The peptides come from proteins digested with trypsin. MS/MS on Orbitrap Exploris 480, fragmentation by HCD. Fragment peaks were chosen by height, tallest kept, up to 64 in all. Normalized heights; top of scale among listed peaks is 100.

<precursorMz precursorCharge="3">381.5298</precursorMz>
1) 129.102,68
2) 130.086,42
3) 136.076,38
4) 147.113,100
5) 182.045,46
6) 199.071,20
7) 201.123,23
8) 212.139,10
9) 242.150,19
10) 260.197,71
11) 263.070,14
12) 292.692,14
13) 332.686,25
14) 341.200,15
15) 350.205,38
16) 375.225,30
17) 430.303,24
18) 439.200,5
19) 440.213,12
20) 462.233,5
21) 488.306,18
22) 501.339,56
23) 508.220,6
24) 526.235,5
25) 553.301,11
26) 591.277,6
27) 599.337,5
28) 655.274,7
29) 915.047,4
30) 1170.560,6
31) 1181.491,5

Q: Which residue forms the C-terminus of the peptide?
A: It is lysine (K).

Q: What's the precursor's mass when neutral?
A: The value is 1141.568 Da, the product of (m/z − 1.00728) and 3.

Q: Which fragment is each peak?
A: 147.113: y1+ +K, 260.197: y2+ +I, 375.225: y3+ +D, 488.306: y4+ +I, 439.200: b3+ +KM[+15.9949]Y, 526.235: b4+ +S, 655.274: b5+ +E, 129.102: y1-H2O+, 130.086: y1-NH3+, 599.337: y5-H2O+, 212.139: b2-CH4SO+, 462.233: b4-CH4SO+, 508.220: b4-H2O+, 591.277: b5-CH4SO+, 136.076: immonium Y

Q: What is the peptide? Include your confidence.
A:
1) KM[+15.9949]YSEIDIK, firm, 99%

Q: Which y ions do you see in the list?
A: y1, y2, y3 and y4.

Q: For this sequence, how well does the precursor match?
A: We calculate m/z 381.5302, so the error is -1.2 ppm.